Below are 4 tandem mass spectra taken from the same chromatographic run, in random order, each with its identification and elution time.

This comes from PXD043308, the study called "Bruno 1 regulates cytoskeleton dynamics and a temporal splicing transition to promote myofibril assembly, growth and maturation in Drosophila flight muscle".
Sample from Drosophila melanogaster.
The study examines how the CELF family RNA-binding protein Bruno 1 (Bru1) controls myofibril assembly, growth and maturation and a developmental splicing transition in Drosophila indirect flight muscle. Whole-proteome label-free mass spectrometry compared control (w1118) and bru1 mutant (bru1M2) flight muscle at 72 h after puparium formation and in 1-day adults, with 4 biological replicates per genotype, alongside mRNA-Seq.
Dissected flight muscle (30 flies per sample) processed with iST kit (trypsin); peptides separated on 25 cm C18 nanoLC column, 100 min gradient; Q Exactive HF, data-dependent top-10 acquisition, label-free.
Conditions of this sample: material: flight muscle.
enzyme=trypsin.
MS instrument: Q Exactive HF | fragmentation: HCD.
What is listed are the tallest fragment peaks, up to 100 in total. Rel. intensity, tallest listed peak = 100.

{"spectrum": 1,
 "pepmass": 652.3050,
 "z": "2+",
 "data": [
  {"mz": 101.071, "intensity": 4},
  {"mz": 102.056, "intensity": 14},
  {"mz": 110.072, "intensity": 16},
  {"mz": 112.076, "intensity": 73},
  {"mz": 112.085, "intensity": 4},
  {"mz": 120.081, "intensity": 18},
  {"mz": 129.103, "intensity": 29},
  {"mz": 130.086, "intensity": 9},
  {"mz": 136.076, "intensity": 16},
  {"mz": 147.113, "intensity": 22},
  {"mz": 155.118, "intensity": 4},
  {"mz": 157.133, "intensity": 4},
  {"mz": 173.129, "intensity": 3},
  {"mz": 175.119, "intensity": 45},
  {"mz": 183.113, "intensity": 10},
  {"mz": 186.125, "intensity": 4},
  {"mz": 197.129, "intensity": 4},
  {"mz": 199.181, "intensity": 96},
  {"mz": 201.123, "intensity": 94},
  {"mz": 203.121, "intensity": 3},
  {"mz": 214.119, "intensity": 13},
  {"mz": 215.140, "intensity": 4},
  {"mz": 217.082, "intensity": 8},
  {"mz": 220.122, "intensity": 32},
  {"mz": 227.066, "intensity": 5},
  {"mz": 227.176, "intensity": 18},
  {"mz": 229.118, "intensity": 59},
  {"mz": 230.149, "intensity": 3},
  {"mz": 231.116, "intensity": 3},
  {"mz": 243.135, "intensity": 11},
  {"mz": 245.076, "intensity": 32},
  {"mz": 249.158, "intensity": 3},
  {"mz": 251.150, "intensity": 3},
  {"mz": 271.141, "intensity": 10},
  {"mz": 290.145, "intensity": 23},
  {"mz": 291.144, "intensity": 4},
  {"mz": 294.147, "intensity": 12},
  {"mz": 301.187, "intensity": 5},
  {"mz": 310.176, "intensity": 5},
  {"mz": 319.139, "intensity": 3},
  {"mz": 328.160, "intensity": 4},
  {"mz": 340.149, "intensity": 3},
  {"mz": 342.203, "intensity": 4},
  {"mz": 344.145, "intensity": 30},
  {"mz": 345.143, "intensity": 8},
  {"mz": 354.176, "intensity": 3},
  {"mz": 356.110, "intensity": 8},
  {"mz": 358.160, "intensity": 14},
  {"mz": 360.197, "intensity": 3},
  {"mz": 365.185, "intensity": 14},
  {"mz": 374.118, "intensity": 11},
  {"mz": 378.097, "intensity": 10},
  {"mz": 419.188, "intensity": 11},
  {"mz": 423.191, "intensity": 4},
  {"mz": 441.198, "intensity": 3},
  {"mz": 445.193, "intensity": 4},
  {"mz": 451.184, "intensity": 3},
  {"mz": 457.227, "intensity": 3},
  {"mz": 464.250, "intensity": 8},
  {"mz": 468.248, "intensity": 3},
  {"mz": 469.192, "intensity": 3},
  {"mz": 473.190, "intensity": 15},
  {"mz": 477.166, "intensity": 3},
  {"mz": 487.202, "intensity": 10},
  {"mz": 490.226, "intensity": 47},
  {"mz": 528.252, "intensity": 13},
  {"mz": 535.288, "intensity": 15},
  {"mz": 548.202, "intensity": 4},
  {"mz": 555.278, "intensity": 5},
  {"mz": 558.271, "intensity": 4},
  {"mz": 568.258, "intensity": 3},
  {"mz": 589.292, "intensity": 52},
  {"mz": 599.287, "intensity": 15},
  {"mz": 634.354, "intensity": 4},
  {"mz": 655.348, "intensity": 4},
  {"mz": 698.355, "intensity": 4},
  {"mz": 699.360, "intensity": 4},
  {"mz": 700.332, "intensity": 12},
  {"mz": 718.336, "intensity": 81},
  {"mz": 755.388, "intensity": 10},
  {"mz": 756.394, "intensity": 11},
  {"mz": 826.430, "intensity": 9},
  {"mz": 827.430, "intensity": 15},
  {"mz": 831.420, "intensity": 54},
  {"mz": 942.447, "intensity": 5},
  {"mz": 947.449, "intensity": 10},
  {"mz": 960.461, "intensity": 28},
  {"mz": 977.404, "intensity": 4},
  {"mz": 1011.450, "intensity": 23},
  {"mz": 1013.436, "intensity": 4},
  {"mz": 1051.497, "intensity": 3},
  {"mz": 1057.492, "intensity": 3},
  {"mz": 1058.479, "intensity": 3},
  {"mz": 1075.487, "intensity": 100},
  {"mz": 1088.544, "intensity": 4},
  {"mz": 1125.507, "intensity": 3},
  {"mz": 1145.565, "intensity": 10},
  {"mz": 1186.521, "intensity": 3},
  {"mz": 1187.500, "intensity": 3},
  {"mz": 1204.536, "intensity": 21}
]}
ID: VEDELEVAEDR
Assignment confidence: 0.99
Could also be: none
Peak identities:
y9 1075.487
a2 201.123
y6 718.336
b2 229.118
y7 831.420
y5 589.292
y4 490.226
y1 175.119
internal ED 245.076
b3 344.145
y8 960.461
y2 290.145
y10 1204.536
b4 473.190
E immonium 102.056
internal DEL 358.160
y6-H2O 700.332
y3 419.188
internal EDE 374.118
internal EL 243.135
internal EDEL 487.202
internal EDE-H2O 356.110
internal ED-CO 217.082
y8-H2O 942.447
internal ED-H2O 227.066
internal LEV 342.203
a4 445.193
internal EL-CO 215.140
y10-H2O 1186.521
y10-NH3 1187.500
b5-H2O 568.258
internal DEL-H2O 340.149
Elution time: 43.6 minutes

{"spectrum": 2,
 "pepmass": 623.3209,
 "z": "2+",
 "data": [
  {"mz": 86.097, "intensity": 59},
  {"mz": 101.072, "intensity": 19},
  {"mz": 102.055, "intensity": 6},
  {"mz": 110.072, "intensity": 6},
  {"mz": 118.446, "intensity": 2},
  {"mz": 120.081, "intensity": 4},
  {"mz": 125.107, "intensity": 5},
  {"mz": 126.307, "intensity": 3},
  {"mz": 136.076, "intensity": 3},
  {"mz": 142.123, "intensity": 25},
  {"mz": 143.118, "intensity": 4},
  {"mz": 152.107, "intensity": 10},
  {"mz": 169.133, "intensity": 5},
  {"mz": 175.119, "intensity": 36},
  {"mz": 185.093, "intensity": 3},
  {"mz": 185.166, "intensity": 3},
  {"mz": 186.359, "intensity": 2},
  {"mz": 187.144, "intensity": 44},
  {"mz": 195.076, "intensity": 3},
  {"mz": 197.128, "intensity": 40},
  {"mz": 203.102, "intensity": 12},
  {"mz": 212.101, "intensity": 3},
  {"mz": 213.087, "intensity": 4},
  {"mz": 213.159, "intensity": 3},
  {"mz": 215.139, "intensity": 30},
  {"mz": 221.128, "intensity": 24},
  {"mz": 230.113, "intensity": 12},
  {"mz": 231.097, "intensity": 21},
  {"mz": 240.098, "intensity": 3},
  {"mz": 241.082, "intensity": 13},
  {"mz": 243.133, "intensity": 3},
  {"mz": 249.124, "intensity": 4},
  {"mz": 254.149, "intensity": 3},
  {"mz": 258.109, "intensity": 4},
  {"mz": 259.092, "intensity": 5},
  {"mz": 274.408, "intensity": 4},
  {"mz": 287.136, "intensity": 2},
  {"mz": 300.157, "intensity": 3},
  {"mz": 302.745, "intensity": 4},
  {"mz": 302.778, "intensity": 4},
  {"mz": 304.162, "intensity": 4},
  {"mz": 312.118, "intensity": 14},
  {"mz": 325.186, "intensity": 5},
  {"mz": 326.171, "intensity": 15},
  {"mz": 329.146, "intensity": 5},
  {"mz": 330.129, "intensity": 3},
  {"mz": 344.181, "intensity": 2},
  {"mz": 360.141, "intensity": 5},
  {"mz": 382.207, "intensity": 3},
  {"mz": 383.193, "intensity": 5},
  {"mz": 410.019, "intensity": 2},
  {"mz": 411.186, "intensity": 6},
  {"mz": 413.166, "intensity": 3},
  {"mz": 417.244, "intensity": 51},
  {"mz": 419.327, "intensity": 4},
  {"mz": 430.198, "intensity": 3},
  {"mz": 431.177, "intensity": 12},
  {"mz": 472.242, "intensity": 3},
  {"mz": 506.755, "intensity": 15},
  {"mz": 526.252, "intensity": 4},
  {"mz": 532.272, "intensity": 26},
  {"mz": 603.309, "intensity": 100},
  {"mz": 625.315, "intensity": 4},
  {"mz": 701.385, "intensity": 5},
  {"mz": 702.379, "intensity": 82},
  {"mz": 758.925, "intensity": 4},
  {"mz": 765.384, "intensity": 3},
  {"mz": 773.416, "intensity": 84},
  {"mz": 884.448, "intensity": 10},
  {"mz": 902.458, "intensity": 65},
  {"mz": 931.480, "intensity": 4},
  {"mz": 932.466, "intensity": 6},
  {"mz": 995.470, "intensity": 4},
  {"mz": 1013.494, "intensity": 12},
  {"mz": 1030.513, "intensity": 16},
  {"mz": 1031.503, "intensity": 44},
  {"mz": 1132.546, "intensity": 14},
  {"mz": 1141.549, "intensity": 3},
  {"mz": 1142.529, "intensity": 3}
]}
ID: LTQ(deam)EAVADLER
Assignment confidence: 0.99
Could also be: none
Peak identities:
y5 603.309
y7 773.416
y6 702.379
y8 902.458
L/I immonium 86.097
y3 417.244
y9 1031.503
a2 187.144
b2-H2O 197.128
y1 175.119
b2 215.139
y4 532.272
internal TQ(deam) 231.097
b3-H2O 326.171
y10 1132.546
internal Q(deam)EA-H2O 312.118
internal Q(deam)E-H2O 241.082
internal TQ(deam)-CO 203.102
y9-H2O 1013.494
internal TQ(deam)EA 431.177
y8-H2O 884.448
E immonium 102.055
internal TQ(deam)E 360.141
internal Q(deam)E 259.092
b5-H2O 526.252
b6-H2O 625.315
internal TQ(deam)-H2O 213.087
y2 304.162
internal LE 243.133
internal Q(deam)EA 330.129
internal EAV 300.157
y2-NH3 287.136
b3 344.181
Elution time: 47.3 minutes

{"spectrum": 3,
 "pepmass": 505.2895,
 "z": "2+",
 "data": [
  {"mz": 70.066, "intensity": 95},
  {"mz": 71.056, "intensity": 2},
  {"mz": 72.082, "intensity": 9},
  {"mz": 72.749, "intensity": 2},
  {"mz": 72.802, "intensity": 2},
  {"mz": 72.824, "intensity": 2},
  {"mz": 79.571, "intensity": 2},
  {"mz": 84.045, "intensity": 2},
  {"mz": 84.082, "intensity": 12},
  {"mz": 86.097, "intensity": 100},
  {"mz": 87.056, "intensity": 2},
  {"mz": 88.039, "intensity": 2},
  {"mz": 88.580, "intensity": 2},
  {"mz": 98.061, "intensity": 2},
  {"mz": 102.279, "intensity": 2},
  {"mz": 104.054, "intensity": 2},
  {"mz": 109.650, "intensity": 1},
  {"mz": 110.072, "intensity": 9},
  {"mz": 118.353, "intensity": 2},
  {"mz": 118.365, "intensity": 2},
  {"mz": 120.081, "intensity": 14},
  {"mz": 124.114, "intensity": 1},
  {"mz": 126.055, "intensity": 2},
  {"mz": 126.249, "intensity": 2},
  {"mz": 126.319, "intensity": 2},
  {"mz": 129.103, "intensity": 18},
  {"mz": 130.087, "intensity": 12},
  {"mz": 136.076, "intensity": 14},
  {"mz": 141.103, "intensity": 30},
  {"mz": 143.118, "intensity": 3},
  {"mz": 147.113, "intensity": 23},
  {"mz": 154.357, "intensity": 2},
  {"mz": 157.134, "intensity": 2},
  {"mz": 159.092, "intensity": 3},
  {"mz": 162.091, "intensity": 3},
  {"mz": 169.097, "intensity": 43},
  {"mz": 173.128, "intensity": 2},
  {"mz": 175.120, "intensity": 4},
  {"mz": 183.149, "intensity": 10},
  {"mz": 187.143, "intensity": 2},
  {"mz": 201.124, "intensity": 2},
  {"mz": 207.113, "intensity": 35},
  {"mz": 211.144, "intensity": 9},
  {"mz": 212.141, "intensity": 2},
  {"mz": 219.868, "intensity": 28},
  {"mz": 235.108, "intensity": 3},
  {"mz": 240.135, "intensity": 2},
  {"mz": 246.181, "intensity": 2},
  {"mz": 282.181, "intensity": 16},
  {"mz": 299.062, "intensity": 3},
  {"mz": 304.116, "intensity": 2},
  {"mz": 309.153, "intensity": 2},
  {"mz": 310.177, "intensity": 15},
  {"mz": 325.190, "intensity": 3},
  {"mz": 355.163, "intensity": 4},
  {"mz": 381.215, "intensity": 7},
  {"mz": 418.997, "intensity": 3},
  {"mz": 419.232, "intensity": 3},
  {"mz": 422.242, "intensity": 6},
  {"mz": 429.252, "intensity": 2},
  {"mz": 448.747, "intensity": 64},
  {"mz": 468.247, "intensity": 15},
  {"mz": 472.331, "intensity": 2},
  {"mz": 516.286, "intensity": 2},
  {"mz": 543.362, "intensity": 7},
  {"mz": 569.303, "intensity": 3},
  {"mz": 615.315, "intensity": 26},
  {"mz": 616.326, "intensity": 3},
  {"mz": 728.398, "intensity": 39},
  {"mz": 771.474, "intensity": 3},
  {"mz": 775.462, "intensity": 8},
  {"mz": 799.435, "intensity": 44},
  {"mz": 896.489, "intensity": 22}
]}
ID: IPALFSAYK
Assignment confidence: 0.99
Could also be: none
Peak identities:
L/I immonium 86.097
P immonium 70.066
y8(2+) 448.747
y7 799.435
internal PA 169.097
y6 728.398
internal FS-CO 207.113
internal PA-CO 141.103
y5 615.315
y1 147.113
y8 896.489
y1-H2O 129.103
b3 282.181
y4 468.247
y2 310.177
F immonium 120.081
Y immonium 136.076
K-NH3 immonium 84.082
y1-NH3 130.087
a2 183.149
b2 211.144
y3 381.215
internal ALFS 419.232
internal FS 235.108
internal PALF 429.252
internal PALFS 516.286
Elution time: 55.6 minutes

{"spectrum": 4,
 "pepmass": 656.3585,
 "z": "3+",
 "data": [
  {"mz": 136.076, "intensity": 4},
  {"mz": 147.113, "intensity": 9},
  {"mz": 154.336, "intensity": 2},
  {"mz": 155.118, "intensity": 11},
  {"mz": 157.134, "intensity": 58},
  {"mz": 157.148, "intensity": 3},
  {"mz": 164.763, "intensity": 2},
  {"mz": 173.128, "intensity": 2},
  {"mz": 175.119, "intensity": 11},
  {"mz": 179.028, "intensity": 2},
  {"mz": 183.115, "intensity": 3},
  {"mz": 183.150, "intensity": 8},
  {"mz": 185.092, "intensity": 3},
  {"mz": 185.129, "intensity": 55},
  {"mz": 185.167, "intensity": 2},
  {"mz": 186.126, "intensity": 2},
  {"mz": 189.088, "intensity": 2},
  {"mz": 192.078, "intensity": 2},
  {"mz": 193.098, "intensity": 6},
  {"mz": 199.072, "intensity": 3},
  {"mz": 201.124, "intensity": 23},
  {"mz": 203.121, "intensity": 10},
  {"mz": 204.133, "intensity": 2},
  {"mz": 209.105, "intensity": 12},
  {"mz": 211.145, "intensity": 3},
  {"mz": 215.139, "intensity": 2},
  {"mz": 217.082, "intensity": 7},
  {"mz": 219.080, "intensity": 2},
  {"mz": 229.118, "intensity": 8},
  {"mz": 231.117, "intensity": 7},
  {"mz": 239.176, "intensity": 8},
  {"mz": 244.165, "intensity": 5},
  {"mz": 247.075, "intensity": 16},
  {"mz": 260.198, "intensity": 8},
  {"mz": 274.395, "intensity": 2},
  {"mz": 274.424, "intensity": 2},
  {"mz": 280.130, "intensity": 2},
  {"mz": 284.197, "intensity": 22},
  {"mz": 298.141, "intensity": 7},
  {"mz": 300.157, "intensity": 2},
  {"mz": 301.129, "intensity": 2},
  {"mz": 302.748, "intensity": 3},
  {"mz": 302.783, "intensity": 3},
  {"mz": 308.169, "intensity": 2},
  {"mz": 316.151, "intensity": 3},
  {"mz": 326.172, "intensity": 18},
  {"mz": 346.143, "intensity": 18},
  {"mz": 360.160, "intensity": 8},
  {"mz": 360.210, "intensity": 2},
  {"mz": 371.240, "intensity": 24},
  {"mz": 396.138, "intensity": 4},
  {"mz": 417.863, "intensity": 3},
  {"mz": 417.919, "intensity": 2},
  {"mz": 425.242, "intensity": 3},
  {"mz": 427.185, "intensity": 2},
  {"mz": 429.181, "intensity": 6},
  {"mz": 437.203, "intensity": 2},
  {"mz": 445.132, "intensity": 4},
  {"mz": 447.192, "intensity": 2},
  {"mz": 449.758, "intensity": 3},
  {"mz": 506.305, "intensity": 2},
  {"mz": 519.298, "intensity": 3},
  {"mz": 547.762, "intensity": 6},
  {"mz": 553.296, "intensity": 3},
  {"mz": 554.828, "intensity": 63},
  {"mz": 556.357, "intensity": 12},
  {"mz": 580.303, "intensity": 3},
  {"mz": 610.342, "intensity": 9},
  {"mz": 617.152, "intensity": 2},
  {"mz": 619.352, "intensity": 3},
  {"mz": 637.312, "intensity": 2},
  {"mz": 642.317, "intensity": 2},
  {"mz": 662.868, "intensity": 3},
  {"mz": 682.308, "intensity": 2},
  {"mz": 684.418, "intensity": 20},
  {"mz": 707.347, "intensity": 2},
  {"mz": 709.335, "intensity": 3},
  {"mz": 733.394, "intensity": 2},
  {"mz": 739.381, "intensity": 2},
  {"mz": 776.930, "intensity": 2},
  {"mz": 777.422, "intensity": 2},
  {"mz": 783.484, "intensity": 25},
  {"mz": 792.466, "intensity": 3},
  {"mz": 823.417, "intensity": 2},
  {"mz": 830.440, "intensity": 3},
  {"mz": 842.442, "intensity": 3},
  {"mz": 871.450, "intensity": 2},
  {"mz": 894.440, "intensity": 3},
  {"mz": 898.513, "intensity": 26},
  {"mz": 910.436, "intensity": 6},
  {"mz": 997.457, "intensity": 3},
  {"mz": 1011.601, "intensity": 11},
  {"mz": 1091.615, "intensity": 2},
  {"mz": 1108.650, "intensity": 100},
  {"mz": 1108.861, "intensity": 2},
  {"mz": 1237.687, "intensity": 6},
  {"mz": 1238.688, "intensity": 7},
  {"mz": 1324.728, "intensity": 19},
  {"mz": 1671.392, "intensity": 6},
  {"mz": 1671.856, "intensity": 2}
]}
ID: ALVMDISEPLDVQK(cam)PVR
Assignment confidence: 0.90
Could also be: none
Peak identities:
y9 1108.650
y9(2+) 554.828
a2 157.134
b2 185.129
y7 898.513
y6 783.484
y3 371.240
internal IS 201.124
b3 284.197
y5 684.418
y11 1324.728
internal VMD 346.143
internal PLD 326.172
internal MD 247.075
y4 556.357
y8 1011.601
y1 175.119
internal VM-CO 203.121
y10-H2O(2+) 610.342
internal DI 229.118
internal PL-CO 183.150
internal MDI 360.160
y10 13C 1238.688
internal DIS-H2O 298.141
internal VM 231.117
internal SE 217.082
y10 1237.687
y7(2+) 449.758
y11(2+) 662.868
internal IS-H2O 183.115
y14(2+) 842.442
internal PLDVQ 553.296
internal PLDV 425.242
internal SE-H2O 199.072
internal PL 211.145
y10(2+) 619.352
internal DIS 316.151
y13(2+) 776.930
y3(2+) 186.126
internal IS-CO 173.128
internal MD-CO 219.080
internal SE-CO 189.088
y9-NH3 1091.615
y8(2+) 506.305
internal MDIS 447.192
Elution time: 57.8 minutes